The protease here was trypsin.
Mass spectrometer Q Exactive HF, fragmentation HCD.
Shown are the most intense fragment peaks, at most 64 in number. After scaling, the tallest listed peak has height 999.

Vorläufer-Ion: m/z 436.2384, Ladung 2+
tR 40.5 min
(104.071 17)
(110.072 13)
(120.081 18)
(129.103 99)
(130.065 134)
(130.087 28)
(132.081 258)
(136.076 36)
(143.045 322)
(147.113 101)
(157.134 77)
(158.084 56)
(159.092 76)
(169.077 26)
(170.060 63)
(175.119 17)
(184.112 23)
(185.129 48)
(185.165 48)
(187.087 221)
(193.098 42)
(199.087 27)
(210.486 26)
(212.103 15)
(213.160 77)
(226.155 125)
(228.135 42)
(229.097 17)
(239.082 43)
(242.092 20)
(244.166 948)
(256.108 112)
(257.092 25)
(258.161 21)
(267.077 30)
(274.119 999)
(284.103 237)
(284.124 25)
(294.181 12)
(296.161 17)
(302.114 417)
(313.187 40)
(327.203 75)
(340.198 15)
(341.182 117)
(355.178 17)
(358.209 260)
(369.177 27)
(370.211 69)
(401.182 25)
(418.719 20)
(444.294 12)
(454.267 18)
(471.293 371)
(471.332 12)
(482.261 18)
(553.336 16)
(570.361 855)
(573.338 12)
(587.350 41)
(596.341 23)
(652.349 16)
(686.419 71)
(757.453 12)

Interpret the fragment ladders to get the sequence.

Precursor: m/z 436.2384; charge: 2+; neutral mass: 870.462 Da.

From the C-terminus, the y series, with water plus one proton (19.018) as its origin:
y1 147.113: +128.095 = K
y2 244.166: +97.053 = P
y3 358.209: +114.043 = N
y4 471.293: +113.084 = L/I
y5 570.361: +99.068 = V
Last y ion to MH+: 301.11 = possibly D + W

b ladder, starting at 1.007 for a proton, read from the N-terminus:
b2 302.114: +301.107 = possibly D + W
b3 401.182: +99.068 = V

Result: [301.107 Da]VLNPK, incomplete where a mass is shown. Mass does not tell L from I, so L stands for either.

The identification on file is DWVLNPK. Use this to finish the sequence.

301.107 Da is DW, whose residues add up to 301.106.
Calculated mass 870.460 Da; observed 870.462 Da.

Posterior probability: 99%
Identified fragments:
129.10 y1-H2O
130.09 y1-NH3
147.11 y1
159.09 imm(W)
185.17 int(VL-CO)
212.10 int(NP)
213.16 int(VL)
226.16 y2-H2O
228.14 int(LN)
244.17 y2
274.12 a2
284.10 b2-H2O
302.11 b2
327.20 int(VLN)
340.20 y3-H2O
341.18 y3-NH3
358.21 y3
370.21 y6-NH3(2+)
401.18 b3
454.27 y4-NH3
471.29 y4
553.34 y5-NH3
570.36 y5